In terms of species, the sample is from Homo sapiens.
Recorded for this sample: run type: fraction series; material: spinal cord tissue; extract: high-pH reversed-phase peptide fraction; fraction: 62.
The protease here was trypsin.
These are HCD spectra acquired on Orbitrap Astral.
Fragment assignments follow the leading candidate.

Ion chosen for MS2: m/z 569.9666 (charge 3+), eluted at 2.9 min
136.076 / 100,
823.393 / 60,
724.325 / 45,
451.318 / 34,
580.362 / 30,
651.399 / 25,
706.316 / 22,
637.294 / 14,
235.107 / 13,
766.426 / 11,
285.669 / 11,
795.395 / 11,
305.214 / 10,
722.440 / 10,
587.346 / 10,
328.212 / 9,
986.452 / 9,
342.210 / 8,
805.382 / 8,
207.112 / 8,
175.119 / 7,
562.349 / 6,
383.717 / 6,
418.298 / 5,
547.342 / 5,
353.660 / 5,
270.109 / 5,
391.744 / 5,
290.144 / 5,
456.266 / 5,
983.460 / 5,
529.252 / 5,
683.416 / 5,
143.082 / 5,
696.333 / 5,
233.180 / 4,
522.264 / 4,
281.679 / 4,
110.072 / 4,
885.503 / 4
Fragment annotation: 451.318 = y1 +K(tmtpro), 580.362 = y2 +E, 651.399 = y3 +A, 722.440 = y4 +A, 885.503 = y5 +Y, 522.264 = b2 +(tmtpro)-C(cam)G, 637.294 = b3 +D, 724.325 = b4 +S, 823.393 = b5 +V, 986.452 = b6 +Y, 562.349 = y2-H2O, 281.679 = y2-H2O^2, 706.316 = b4-H2O, 805.382 = b5-H2O, 696.333 = a4, 795.395 = a5, 143.082 = int(AA), 207.112 = int(YA-CO), 235.107 = int(YA), 136.076 = imm(Y), 305.214 = cleaved tag
Assignment: (tmtpro)-C(cam)GDSVYAAEK(tmtpro)
Probability correct: 99%
Modified residues: a TMTpro tag on the N-terminus, carbamidomethylation on C1 and a TMTpro tag on K10; Backbone bonds with an ion: 8 of 9; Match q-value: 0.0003; Protein: Cysteine and glycine-rich protein 2 (CSRP2, Q16527); Species: Homo sapiens; Measured neutral mass: 1706.878 Da